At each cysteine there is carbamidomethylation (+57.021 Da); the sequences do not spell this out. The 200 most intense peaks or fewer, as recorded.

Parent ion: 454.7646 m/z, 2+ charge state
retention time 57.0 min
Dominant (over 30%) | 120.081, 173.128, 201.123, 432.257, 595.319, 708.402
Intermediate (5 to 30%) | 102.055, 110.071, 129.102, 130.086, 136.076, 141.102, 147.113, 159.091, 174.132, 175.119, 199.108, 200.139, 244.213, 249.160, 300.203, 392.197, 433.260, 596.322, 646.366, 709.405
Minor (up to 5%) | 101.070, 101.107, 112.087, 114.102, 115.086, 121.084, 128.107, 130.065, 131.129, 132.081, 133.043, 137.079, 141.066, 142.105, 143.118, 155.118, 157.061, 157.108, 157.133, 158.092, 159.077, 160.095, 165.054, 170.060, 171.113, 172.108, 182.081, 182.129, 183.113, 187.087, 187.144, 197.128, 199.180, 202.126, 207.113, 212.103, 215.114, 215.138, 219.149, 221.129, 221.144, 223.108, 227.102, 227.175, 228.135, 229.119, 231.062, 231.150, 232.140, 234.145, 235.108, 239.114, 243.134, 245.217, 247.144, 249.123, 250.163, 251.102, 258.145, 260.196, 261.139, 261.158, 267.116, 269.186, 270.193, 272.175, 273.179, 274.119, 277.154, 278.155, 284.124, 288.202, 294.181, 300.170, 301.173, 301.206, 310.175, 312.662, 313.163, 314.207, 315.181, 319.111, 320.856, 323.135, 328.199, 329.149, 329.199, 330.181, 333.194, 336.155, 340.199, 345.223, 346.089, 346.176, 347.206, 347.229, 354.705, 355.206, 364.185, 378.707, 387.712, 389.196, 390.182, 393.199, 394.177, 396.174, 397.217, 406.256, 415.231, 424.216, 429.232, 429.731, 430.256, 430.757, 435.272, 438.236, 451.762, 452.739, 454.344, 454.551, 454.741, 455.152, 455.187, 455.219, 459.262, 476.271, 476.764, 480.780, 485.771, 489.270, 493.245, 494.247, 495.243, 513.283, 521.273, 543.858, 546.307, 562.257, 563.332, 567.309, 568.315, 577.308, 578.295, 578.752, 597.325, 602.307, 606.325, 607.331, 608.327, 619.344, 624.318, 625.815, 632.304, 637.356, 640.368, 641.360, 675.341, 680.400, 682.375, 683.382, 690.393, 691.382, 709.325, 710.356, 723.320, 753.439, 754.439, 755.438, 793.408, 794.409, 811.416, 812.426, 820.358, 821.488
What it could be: {"SLIYSLGR": "high, 99%"}
Monoisotopic mass: 907.5127 Da | Error: +2.1 ppm | Explained intensity: 56% | Bonds covered: 7 of 7 | Source protein: Ral GTPase-activating protein subunit alpha/beta N-terminal domain-containing protein (EHI_166480, C4M7F4) | Taxon: Entamoeba histolytica | Neutral mass: 907.515 Da
What each peak is:
175.119  y(1)+
232.140  y(2)+
345.223  y(3)+
432.257  y(4)+
595.319  y(5)+
708.402  y(6)+
354.705  y(6)++
821.488  y(7)+
201.123  b(2)+
314.207  b(3)+
157.108  y(1)-H2O+
158.092  y(1)-NH3+
215.114  y(2)-NH3+
328.199  y(3)-NH3+
415.231  y(4)-NH3+
577.308  y(5)-H2O+
578.295  y(5)-NH3+
690.393  y(6)-H2O+
691.382  y(6)-NH3+
183.113  b(2)-H2O+
459.262  b(4)-H2O+
173.128  a(2)+
143.118  internal-LG-CO
171.113  internal-LG
199.180  internal-LI-CO
223.108  internal-YS-CO
227.175  internal-LI
249.160  internal-IY-CO
251.102  internal-YS
258.145  internal-SLG
277.154  internal-IY
346.176  internal-IYS-H2O
364.185  internal-IYS
112.087  imm R-NH3
136.076  imm Y
137.079  imm Y isotope
174.132  a(2)+ isotope
202.126  b(2)+ isotope
250.163  internal-IY-CO isotope
278.155  internal-IY isotope
329.199  y(3)-NH3+ isotope
355.206  y(6)++ isotope
433.260  y(4)+ isotope
596.322  y(5)+ isotope
597.325  y(5)+ 2nd isotope
709.405  y(6)+ isotope

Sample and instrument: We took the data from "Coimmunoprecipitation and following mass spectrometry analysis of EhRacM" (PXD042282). The sample was obtained from Entamoeba histolytica HM-1:IMSS. Sample details: strain: HM-1:IMSS; material: trophozoites; genotype: empty vector (pEhEx-HA mock); treatment: DSP crosslinking; medium: BIS medium; extract: anti-HA co-immunoprecipitation eluate. Proteins were cut into peptides with trypsin. For these measurements the instrument was Orbitrap Fusion Lumos.